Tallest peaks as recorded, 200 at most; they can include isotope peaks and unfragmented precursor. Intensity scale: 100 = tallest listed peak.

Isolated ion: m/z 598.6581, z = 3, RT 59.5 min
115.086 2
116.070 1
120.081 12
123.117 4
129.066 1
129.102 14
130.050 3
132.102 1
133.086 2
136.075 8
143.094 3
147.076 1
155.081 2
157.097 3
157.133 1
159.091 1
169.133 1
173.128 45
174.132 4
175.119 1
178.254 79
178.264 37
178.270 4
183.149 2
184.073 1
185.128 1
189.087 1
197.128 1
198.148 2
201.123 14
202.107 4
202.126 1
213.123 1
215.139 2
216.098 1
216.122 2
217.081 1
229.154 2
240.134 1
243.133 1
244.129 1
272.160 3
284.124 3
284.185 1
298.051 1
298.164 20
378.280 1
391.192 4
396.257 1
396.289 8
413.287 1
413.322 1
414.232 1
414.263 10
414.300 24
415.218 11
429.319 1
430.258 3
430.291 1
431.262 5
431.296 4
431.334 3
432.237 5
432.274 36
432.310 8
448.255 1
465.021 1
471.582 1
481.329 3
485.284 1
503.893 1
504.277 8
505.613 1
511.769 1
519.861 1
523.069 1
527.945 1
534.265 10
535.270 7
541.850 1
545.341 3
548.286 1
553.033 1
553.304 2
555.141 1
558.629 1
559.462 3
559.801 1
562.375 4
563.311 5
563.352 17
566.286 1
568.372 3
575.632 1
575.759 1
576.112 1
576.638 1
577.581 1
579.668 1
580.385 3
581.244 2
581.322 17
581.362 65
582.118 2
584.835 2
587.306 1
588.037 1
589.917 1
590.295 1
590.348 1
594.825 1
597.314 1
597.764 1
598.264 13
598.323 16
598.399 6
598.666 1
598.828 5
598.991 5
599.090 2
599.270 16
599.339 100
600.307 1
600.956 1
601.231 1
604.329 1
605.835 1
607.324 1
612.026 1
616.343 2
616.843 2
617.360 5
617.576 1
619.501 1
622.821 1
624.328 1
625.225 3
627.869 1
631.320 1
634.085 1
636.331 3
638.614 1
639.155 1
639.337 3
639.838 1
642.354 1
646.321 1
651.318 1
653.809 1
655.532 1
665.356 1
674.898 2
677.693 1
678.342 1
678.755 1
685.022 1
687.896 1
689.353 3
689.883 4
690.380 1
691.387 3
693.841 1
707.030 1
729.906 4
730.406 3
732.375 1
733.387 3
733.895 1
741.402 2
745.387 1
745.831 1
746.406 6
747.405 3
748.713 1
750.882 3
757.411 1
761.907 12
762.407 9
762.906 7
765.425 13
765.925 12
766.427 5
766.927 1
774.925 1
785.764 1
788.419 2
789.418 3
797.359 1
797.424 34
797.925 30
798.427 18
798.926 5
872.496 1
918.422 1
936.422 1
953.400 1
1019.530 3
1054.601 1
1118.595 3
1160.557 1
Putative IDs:
  SLAGSFLVM[Oxidation]GRKVDGQL | 90%
Mods: oxidation on M9
Elemental formula: C78H132N22O24S
Calculated mass: 1792.9506 Da
Precursor error: +1.1 ppm
Intensity explained: 25%
Bond coverage: 9 of 16
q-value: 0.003
Protein: Secreted frizzled-related protein 5 (SFRP5, Q5T4F7)
Protein's organism: Homo sapiens
Observed mass: 1792.952 Da
Residues whose order the peaks leave open: S1-L2, G10-Q16
Peak assignments: 132.102 = y1, 872.496 = y8, 1019.530 = y9, 1118.595 = y10, 616.343 = y11++, 689.883 = y12++, 733.387 = y13++, 761.907 = y14++, 797.424 = y15++, 201.123 = b2, 272.160 = b3, 243.133 = y2-NH3, 1054.601 = y10-CH4SO, 729.906 = y14-CH4SO++, 765.425 = y15-CH4SO++, 788.419 = y15-H2O++, 173.128 = a2, 216.098 = int(AGS), 120.081 = immonium F, 174.132 = a2 13C, 202.126 = b2 13C, 616.843 = y11++ 13C, 690.380 = y12++ 13C, 730.406 = y14-CH4SO++ 13C, 733.895 = y13++ 13C, 762.407 = y14++ 13C, 762.906 = y14++ 13C2, 765.925 = y15-CH4SO++ 13C, 766.427 = y15-CH4SO++ 13C2, 766.927 = y15-CH4SO++ 13C3, 797.925 = y15++ 13C, 798.427 = y15++ 13C2, 798.926 = y15++ 13C3

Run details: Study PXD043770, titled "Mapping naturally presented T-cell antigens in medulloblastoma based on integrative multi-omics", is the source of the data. Sampled organism(s): Homo sapiens. Recorded for this sample: material: brain tumor tissue; clinical group: medulloblastoma; extract: HLA class II immunoprecipitation (Tü39 and L243). The analysis was done without digesting the sample with a protease. Run on Orbitrap Fusion Lumos, fragmented with HCD.